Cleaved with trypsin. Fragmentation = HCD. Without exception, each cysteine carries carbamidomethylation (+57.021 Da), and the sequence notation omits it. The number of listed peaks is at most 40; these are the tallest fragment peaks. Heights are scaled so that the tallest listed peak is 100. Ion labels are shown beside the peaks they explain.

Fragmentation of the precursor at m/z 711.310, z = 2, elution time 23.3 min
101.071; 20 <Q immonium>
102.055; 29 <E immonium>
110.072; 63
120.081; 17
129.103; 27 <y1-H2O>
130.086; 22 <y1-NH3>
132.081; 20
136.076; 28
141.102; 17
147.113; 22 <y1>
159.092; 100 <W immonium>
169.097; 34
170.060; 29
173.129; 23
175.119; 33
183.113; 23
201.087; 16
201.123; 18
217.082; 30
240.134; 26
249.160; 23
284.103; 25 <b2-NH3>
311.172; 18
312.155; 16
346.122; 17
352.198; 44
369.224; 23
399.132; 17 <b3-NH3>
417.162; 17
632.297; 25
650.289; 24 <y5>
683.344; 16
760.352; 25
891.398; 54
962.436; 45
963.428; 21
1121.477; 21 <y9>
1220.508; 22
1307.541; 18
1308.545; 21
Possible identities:
* WNDENLCQSQK 90%
Mods: only the fixed ones; Molecular formula: C58H88N18O22S; Theoretical neutral mass: 1420.6041 Da; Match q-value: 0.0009; Observed mass: 1420.605 Da; Order not fixed by the main ion series: W1-N2, D3-L6, C7-Q10